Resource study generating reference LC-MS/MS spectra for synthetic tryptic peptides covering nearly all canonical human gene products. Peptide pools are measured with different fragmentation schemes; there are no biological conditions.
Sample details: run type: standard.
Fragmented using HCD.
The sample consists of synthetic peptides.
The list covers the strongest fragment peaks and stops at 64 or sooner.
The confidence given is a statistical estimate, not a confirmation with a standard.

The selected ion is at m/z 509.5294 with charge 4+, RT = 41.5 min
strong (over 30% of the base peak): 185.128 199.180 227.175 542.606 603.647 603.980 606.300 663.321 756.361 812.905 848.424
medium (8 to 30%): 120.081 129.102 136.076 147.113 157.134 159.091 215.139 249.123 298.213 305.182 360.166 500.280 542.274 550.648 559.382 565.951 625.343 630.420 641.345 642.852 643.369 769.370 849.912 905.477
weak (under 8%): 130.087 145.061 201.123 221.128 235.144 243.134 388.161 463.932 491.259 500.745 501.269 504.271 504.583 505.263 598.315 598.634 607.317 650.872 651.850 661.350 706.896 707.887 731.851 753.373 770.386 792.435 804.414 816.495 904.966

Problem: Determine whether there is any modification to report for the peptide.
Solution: Yes, the peptide is modified: carbamidomethylation on C11.

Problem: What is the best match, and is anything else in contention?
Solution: ILLALWNPRHC(cam)IQDASK (0.99)

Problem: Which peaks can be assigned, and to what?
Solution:
a2	199.180
y12++	756.361
y14++	848.424
y13++	812.905
y15+++ isotope	603.980
b2	227.175
y11++	663.321
y15+++	603.647
y10++	606.300
y13+++ isotope	542.606
int. LA	185.128
y13+++	542.274
int. LA-CO	157.134
y14+++	565.951
y1-H2O	129.102
imm(W)	159.091
y1	147.113
int. LLA	298.213
y16+++	641.345
y3	305.182
y15++	904.966
y12+++	504.583
y6	661.350
int. NPRH	505.263
y1-NH3	130.087